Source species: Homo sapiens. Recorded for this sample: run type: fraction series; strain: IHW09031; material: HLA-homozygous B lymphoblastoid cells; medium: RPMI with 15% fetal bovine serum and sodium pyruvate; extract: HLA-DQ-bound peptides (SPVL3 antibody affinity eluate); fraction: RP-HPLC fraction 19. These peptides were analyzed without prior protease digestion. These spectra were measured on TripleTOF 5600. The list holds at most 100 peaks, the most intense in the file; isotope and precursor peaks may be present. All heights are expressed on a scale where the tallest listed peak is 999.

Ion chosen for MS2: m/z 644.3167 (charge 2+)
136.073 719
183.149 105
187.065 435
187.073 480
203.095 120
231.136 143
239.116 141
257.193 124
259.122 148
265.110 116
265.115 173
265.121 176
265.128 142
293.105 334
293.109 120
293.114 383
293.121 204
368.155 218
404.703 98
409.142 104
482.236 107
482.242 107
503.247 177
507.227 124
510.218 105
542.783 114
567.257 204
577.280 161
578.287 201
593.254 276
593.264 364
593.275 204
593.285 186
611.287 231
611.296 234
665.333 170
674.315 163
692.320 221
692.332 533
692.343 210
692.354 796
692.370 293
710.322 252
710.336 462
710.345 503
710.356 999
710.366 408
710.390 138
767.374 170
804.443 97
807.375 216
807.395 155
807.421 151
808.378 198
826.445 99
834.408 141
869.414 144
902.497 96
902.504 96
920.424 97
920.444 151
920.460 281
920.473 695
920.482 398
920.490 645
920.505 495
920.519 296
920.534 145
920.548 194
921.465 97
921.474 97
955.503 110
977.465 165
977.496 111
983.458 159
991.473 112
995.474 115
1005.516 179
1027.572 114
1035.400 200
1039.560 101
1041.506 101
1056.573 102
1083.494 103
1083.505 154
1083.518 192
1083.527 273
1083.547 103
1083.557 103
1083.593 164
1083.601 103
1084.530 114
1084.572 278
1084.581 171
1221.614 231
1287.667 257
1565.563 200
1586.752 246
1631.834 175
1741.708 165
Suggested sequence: DGVTHTVPIYEG
Certainty: 99%
Next best: none
Formula: C57H86N14O20
Theoretical neutral mass: 1286.6143 Da
Precursor error: +3.5 ppm
Intensity explained: 19%
Cleavages seen: 6 of 11
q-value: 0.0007
Observed mass: 1286.619 Da
Matched peaks: imm(Y) = 136.07, b7-H2O = 692.33, b7 = 710.35, y2-H2O = 187.07, b9 = 920.48, b6-H2O = 593.26, b6 = 611.29, y3 = 368.16, y5 = 578.29, b8 = 807.40, a5 = 482.24, b5 = 510.22, b10 = 1083.55, b9-H2O = 902.50